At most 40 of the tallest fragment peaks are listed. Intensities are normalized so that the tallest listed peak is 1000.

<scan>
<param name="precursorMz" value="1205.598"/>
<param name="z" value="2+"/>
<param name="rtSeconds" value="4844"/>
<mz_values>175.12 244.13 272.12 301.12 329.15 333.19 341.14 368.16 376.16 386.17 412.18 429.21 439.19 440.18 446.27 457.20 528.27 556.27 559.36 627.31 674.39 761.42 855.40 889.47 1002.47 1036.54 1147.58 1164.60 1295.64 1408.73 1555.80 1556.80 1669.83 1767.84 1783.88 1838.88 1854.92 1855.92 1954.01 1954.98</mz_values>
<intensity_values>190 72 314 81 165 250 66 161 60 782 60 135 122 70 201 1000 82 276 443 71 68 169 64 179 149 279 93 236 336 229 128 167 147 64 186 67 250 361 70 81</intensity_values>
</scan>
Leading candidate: [+57.0215]-VDGGAVANNFLMQFQSDILGTR (prob. 75%)
Neutral mass: 2409.181 Da
Ion assignments: y1 at 175.12; a2 at 244.13; b2 at 272.12; int DGGA at 301.12; b3 at 329.15; y3 at 333.19; b4-H2O at 368.16; b4 at 386.17; a5 at 429.21; b5-H2O at 439.19; y4 at 446.27; b5 at 457.20; a6 at 528.27; b6 at 556.27; y5 at 559.36; b7 at 627.31; y7 at 761.42; y8 at 889.47; b10 at 1002.47; y9 at 1036.54; y10-NH3 at 1147.58; y10 at 1164.60; y11 at 1295.64; y12 at 1408.73; y13 at 1555.80; y13 isotope at 1556.80; y14 at 1669.83; y15 at 1783.88; y16 at 1854.92; y16 isotope at 1855.92

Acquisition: The sample is from Escherichia coli. For digestion, trypsin was used. The mass spectrometer used was Q Exactive, with HCD as the fragmentation method.